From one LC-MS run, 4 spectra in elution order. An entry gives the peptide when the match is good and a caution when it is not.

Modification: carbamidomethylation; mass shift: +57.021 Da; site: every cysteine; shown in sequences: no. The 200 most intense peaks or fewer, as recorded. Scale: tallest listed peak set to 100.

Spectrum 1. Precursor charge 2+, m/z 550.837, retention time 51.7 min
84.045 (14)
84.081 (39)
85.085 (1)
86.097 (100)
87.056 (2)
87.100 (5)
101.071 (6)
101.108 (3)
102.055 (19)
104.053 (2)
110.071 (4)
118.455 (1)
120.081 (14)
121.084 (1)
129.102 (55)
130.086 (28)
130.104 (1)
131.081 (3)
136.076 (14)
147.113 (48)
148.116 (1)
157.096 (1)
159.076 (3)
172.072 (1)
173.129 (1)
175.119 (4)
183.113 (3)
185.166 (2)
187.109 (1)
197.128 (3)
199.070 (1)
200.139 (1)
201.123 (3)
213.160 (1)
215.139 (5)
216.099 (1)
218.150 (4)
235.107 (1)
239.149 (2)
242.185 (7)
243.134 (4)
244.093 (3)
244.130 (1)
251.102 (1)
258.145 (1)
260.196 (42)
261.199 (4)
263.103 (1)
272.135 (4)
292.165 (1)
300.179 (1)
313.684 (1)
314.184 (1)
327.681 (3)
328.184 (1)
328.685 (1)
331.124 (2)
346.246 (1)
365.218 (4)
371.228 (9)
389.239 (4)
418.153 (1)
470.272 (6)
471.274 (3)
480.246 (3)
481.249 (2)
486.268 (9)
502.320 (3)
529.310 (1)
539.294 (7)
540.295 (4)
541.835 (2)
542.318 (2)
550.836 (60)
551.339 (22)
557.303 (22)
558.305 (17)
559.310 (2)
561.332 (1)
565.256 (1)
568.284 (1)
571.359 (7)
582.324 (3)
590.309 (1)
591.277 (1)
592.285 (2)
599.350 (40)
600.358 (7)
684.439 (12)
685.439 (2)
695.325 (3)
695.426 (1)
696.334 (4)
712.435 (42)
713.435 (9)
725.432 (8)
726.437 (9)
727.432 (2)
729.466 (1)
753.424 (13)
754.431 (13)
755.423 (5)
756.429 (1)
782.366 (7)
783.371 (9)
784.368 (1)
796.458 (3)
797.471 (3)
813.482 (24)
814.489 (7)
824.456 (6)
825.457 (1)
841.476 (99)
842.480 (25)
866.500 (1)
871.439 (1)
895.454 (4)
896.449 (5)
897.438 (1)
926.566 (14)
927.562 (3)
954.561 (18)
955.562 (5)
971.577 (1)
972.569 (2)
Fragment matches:
ion	m/z
y1 +K	147.113
y2 +L	260.196
y3 +E	389.239
y4 +I	502.320
b2 +VS	187.109
b3 +G	244.130
b5 +NK	486.268
b6 +I	599.350
b6^2	300.179
b7 +I	712.435
b8 +E	841.476
b9 +L	954.561
y1-18	129.102
y1-17	130.086
y2-18	242.185
y3-18	371.228
b6-17	582.324
b8-17	824.456
a6	571.359
a7	684.439
a8	813.482
a9	926.566
p-18^2	541.835
p-17^2	542.318
p^2	550.836
GN internal	172.072
IE-28 internal	215.139
IE internal	243.134
imm E-18	84.045
imm K-17	84.081
imm L/I	86.097
imm N	87.056
imm K	101.108
imm E	102.055
imm K-17+i	85.085
imm L/I+i	87.100
y1-18+i	130.104
y1+i	148.116
y2+i	261.199
p^2+i	551.339
b6+i	600.358
a7+i	685.439
b7+i	713.435
a8+i	814.489
b8-17+i	825.457
b8+i	842.480
a9+i	927.562
b9+i	955.562
Potential peptides:
1) VSGNKIIELK - toss-up, 40%
2) VSGNKIILEK - long shot, 35%
3) other - long shot, 25%
Neutral mass: 1099.659 Da
Further peaks fit a co-eluting peptide: VRVDSPVLSSQDFAK [z=3] - y2 218.150, y3 365.218, b4 470.272, y4 480.246, b5 557.303, b7 753.424, y7 782.366, y8 895.454

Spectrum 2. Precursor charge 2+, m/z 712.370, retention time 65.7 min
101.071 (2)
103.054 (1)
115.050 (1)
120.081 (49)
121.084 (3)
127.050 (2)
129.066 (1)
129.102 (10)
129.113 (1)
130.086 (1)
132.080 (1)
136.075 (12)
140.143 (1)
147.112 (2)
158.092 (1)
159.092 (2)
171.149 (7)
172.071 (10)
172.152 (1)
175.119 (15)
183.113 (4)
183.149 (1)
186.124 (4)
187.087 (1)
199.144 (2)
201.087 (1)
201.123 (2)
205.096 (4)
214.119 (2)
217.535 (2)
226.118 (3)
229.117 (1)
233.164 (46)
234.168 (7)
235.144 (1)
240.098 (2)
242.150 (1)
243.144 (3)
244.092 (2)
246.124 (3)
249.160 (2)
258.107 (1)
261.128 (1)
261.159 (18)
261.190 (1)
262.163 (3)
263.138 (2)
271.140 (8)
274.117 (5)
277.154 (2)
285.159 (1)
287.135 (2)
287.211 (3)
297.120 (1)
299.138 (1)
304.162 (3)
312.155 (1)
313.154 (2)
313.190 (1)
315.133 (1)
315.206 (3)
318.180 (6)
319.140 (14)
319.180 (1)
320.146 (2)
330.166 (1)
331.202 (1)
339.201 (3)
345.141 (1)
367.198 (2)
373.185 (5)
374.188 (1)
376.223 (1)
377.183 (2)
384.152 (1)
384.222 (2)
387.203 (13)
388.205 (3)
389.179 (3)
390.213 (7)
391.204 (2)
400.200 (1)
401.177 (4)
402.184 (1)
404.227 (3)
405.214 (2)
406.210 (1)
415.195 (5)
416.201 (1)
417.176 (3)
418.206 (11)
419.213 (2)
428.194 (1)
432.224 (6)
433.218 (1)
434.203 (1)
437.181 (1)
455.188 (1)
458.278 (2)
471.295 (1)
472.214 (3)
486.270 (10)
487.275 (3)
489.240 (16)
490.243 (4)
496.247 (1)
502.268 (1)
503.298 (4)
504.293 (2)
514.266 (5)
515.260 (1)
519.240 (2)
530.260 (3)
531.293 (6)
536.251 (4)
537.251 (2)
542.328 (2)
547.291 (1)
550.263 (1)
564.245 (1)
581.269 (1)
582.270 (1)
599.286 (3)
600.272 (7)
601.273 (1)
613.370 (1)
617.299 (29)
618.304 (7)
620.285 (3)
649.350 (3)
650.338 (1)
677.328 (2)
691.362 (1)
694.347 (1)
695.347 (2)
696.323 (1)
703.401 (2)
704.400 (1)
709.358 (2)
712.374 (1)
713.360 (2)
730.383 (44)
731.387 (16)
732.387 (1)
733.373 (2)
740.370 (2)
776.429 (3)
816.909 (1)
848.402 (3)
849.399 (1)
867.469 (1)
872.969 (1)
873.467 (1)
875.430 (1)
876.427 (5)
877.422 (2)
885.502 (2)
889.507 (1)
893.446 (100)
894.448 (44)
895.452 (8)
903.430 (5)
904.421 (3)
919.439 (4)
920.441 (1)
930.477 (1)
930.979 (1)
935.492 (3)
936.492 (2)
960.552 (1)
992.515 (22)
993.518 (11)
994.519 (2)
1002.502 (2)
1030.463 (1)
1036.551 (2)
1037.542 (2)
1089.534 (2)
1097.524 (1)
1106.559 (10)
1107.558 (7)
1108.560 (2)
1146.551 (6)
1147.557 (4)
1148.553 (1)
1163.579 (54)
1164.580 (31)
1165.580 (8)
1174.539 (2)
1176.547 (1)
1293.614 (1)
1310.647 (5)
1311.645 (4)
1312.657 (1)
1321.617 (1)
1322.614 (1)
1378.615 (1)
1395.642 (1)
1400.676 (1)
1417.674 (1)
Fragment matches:
ion	m/z
y1 +R	175.119
y2 +E	304.162
y3 +N	418.206
y4 +A	489.240
y5 +Q	617.299
y6 +L	730.383
y7 +Y	893.446
y8 +V	992.515
y9 +N	1106.559
y10 +G	1163.579
y11 +F	1310.647
b2 +LF	261.159
b3 +G	318.180
b4 +N	432.224
b5 +V	531.293
b8 +YLQ	935.492
y1-17	158.092
y2-17	287.135
y3-17	401.177
y4-17	472.214
y5-18	599.286
y5-17	600.272
y7-18	875.430
y7-17	876.427
y9-17	1089.534
y10-17	1146.551
y11-17	1293.614
b4-17	415.195
b5-17	514.266
b6-17	677.328
a2	233.164
a4	404.227
a5	503.298
p^2	712.374
GN internal	172.071
NV-28 internal	186.124
FG internal	205.096
NV internal	214.119
VY-28 internal	235.144
LQ internal	242.150
NE internal	244.092
YL-28 internal	249.160
VY internal	263.138
GNV internal	271.140
YL internal	277.154
FGN internal	319.140
VYL internal	376.223
NVY internal	377.183
YLQ internal	405.214
GNVY internal	434.203
imm Q	101.071
imm F	120.081
imm R	129.113
imm Y	136.075
imm F+i	121.084
a2+i	234.168
b2+i	262.163
b3+i	319.180
FGN internal+i	320.146
y3-17+i	402.184
b4-17+i	416.201
y3+i	419.213
y4+i	490.243
y5-17+i	601.273
y5+i	618.304
y6+i	731.387
y6+2i	732.387
y7+i	894.448
y7+2i	895.452
b8+i	936.492
y8+i	993.518
y8+2i	994.519
y9+i	1107.558
y9+2i	1108.560
y10-17+i	1147.557
y10-17+2i	1148.553
y10+i	1164.580
y10+2i	1165.580
y11+i	1311.645
y11+2i	1312.657
Potential peptides:
1) LFGNVYLQANER - near certain, 99%
Matched intensity: 77%
From protein: Alpha-1,4 glucan phosphorylase (IGS65_001035, A0AAX1K3M9)
Taxon: Streptococcus mutans
Neutral mass: 1422.725 Da

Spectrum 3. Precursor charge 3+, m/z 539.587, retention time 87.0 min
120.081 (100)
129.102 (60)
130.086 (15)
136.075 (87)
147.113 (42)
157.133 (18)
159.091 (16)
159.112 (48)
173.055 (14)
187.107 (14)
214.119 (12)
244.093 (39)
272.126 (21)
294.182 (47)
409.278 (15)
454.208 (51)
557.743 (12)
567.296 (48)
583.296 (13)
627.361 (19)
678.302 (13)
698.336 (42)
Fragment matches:
ion	m/z
y1 +K	147.113
y2 +F	294.182
y3 +C	454.208
y4 +L	567.296
y5 +M	698.336
b3 +VDG	272.126
y1-18	129.102
y1-17	130.086
a2	187.107
DG internal	173.055
DGA internal	244.093
imm F	120.081
imm Y	136.075
Potential peptides:
1) VDGAYLDGQMLCFK - very likely, 90%
Matched intensity: 78%
From protein: UDP-N-acetylmuramoylalanine--D-glutamate ligase (murD, Q8DVE3)
Taxon: Streptococcus mutans
Neutral mass: 1615.739 Da

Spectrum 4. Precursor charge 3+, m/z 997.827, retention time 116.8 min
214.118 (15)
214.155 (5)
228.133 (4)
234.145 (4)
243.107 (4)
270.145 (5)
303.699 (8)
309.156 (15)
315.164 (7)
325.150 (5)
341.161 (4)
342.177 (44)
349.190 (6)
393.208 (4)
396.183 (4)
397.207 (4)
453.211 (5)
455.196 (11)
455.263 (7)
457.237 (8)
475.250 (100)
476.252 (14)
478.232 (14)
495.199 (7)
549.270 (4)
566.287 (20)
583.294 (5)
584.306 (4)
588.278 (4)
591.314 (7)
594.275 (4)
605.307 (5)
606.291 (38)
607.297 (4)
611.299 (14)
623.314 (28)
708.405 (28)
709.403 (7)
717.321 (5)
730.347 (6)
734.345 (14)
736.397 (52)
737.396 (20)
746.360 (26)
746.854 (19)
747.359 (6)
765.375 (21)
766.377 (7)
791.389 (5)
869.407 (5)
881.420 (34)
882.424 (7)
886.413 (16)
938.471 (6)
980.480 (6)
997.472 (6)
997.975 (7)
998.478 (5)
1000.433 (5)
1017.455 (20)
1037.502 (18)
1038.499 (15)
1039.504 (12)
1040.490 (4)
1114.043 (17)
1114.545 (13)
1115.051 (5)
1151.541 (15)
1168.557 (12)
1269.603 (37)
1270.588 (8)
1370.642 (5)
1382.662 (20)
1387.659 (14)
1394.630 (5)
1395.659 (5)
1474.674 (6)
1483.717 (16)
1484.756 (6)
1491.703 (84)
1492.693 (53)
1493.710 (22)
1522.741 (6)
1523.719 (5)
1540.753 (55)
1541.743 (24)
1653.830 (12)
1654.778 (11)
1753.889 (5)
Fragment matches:
ion	m/z
y2 +SK	234.145
y5 +PGS	475.250
y6 +M	606.291
y7 +Q	734.345
y8 +F	881.420
y9 +V	980.480
y10 +G	1037.502
y11 +N	1151.541
y13 +GW	1394.630
y14 +P	1491.703
y14^2	746.360
y22^2	1114.043
b7	765.375
b14	1387.659
y5-18	457.237
y6-18	588.278
y7-17	717.321
y14-17	1474.674
b3-18	270.145
b14-17	1370.642
b15-17	1483.717
NL internal	228.133
PPN internal	309.156
SNL internal	315.164
PGW internal	341.161
PPNS internal	396.183
PPNSGL internal	566.287
y5+i	476.252
y6+i	607.297
b7+i	766.377
y8+i	882.424
y10+i	1038.499
y22^2+i	1114.545
y22^2+2i	1115.051
Potential peptides:
1) VSTYSNLPPNSGLGIPGWNGVFQMPGSSK - very likely, 90%
Matched intensity: 44%
From protein: ABC transporter permease (IGS65_006540, A0AAX1K0T4)
Taxon: Streptococcus mutans
Neutral mass: 2990.459 Da
Further peaks fit a co-eluting peptide: VNQIGTLTETFEAIEMAK [z=2] - b2 214.118, b3 342.177, y3 349.190, y4 478.232, y5 591.314, y7 791.389, y9 1039.504, y10 1168.557, y11 1269.603, y14 1540.753, y15 1653.830

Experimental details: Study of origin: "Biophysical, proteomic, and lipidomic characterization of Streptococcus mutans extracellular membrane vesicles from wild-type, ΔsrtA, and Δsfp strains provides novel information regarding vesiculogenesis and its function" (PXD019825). Species: Streptococcus mutans serotype C. Sample conditions: material: cytoplasmic membrane; medium: Terleckyj defined medium; genotype: srtA deletion. Digested with trypsin. These spectra were measured on Q Exactive HF.